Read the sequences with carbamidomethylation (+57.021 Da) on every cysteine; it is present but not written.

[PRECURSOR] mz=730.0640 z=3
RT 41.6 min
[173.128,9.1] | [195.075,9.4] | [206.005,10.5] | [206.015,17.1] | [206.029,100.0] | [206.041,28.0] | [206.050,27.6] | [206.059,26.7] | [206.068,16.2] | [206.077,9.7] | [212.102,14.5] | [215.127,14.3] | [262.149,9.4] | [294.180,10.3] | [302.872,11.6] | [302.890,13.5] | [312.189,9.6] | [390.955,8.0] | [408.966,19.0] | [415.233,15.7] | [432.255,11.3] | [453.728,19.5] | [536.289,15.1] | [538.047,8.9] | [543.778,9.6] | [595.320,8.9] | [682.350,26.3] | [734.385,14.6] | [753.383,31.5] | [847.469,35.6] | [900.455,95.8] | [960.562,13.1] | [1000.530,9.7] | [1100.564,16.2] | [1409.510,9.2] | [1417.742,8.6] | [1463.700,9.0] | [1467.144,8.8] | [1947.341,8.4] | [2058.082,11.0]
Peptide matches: {"KM[Oxidation]LFPTLLQTVFASYLGSR": "99%"}
Formula: C102H162N24O27S
Calculated mass: 2187.1762 Da
Precursor error: -2.8 ppm
Share of listed intensity explained: 42%
Bonds covered: 11 of 18
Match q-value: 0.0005
Species: Mus musculus
Precursor neutral mass: 2187.170 Da
Residues the ladder does not order: K1-F4, P5-T6, T10-V11, L16-G17, S18-R19
Fragment assignments: y8+ (900.455); b7+ (847.469); y7+ (753.383); y6+ (682.350); y10+ (1100.564); y4-NH3+ (415.233); b4+ (536.289); b6+ (734.385); b8+ (960.562); y4+ (432.255); int(PTL-H2O) (294.180); int(PTL) (312.189); y2+ (262.149); y5+ (595.320)

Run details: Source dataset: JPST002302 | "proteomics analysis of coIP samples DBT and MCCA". The sample was taken from Mus musculus. Sample conditions: genotype: wild type; treatment: anti-DBT antibody pull-down. enzyme=trypsin. Fragmentation by HCD; spectra measured on Q Exactive.